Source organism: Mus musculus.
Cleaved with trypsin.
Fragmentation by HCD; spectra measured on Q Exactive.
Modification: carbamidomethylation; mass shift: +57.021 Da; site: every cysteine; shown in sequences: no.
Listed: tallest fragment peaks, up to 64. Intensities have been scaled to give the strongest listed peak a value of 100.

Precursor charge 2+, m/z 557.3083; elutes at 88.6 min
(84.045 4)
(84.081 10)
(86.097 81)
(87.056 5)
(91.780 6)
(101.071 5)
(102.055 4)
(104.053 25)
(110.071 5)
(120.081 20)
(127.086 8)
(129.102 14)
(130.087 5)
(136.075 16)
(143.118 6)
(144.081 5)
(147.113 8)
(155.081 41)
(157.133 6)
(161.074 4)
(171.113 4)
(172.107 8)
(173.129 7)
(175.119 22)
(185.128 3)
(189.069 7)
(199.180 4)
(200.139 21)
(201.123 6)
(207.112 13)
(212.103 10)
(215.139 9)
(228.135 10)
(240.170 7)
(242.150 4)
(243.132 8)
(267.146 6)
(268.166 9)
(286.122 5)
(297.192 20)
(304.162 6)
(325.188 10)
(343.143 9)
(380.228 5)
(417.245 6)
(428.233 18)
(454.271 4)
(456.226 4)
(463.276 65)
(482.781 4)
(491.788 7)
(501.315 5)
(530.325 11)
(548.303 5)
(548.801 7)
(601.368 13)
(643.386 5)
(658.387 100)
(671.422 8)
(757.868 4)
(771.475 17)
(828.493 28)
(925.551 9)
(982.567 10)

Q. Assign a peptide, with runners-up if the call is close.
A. MGPGIGAILER, probability 99%

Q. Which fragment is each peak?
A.
imm E-H2O	84.045
imm L/I	86.097
imm E	102.055
imm M	104.053
int(GP-CO)	127.086
int(GI-CO)	143.118
int(GP)	155.081
int(AI-CO)	157.133
a2+	161.074
int(GI)	171.113
y1+	175.119
int(AI)	185.128
b2+	189.069
int(GPG)	212.103
int(LE-CO)	215.139
int(GIG)	228.135
int(IGA)	242.150
int(LE)	243.132
int(PGI)	268.166
b3+	286.122
y2+	304.162
int(GPGI)	325.188
b4+	343.143
y3+	417.245
a5+	428.233
y9-H2O++	454.271
b5+	456.226
y9++	463.276
y10-H2O++	482.781
y10++	491.788
y4+	530.325
prec-H2O++	548.303
prec-H2O++ isotope	548.801
y5+	601.368
y6+	658.387
y7+	771.475
y8+	828.493
y9+	925.551
y10+	982.567

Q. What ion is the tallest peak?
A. m/z 658.387 is identified as y6+, representing the last 6 residues (GAILER), charge 1+.

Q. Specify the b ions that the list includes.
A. b2, b3, b4 and b5.

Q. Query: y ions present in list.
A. y1, y2, y3, y4, y5, y6, y7, y8, y9 and y10.

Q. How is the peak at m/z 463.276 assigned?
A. The peak at m/z 463.276 belongs to y9++, i.e. the last 9 residues (PGIGAILER), charge 2+.